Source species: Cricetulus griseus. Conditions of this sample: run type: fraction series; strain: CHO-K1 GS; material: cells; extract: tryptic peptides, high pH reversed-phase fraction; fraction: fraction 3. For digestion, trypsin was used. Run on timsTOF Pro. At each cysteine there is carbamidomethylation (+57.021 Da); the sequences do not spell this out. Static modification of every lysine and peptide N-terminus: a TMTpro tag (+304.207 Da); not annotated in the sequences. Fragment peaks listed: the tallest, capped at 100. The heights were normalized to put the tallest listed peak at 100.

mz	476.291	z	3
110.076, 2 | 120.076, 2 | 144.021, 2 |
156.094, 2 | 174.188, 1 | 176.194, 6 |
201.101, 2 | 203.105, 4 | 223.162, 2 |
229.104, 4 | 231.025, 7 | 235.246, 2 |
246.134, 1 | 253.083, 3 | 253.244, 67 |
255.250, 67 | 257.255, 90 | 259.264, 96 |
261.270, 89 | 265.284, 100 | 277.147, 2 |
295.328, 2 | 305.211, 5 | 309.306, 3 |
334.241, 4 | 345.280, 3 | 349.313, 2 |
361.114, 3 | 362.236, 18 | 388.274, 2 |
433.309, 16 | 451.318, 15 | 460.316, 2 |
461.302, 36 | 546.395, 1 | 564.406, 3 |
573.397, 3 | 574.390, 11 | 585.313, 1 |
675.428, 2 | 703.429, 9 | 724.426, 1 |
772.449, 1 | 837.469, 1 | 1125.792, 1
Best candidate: GVIECLK
Estimated confidence: 0.99
Elemental formula: C51[13C]14H113N11[15N]4O17S | Cleavages seen: 6 of 6 | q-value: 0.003 | From protein: Isocitrate dehydrogenase [NAD] subunit, mitochondrial (Idh3b, G3H450) | Precursor neutral mass: 1425.851 Da | Order taken from the database: none
Identified fragments: tag ion 305.211; a1 334.241; b1 362.236; a2 433.309; y1 451.318; b2 461.302; a3 546.395; y2 564.406; b3 574.390; b4 703.429; y3 724.426